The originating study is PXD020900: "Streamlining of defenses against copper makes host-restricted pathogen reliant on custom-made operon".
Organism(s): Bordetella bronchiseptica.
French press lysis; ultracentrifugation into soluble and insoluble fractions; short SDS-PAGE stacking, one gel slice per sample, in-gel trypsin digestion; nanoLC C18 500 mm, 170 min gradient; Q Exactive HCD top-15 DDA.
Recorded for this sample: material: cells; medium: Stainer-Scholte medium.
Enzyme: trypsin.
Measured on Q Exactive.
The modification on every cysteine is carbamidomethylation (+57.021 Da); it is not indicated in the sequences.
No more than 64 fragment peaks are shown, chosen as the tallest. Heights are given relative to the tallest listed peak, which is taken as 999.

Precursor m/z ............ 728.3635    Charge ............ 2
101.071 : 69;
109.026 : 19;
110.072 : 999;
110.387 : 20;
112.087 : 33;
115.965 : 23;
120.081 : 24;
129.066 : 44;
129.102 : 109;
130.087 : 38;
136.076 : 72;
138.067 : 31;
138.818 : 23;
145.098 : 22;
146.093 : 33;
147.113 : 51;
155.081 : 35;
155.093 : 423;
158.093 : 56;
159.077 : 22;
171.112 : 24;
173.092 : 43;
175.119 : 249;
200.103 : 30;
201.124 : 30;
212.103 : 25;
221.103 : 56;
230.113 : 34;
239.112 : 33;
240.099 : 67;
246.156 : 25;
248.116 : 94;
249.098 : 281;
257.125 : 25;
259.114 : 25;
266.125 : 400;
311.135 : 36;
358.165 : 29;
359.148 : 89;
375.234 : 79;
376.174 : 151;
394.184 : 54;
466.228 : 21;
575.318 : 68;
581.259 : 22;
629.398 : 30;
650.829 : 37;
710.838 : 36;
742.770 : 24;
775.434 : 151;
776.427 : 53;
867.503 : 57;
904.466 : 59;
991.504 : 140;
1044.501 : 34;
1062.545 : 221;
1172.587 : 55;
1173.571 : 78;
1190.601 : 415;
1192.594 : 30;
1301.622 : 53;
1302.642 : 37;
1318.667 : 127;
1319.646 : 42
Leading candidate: HQQASESLAESLR (very high)
Calculated mass: 1454.7114 Da; Precursor mass error: +0.7 ppm; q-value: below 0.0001; Source protein: PF05650 domain protein (L490_0892, A0ABR4RH13)
Peaks accounted for:
- 175.119: y1
- 375.234: y3
- 575.318: y5
- 775.434: y7
- 904.466: y8
- 991.504: y9
- 1062.545: y10
- 1190.601: y11
- 1318.667: y12
- 266.125: b2
- 394.184: b3
- 158.093: y1-NH3
- 1172.587: y11-H2O
- 1173.571: y11-NH3
- 1301.622: y12-NH3
- 650.829: y12-H2O++
- 248.116: b2-H2O
- 249.098: b2-NH3
- 376.174: b3-H2O
- 159.077: int AS
- 200.103: int QA
- 201.124: int SL
- 257.125: int QQ
- 101.071: imm(Q)
- 110.072: imm(H)
- 112.087: imm(R-NH3)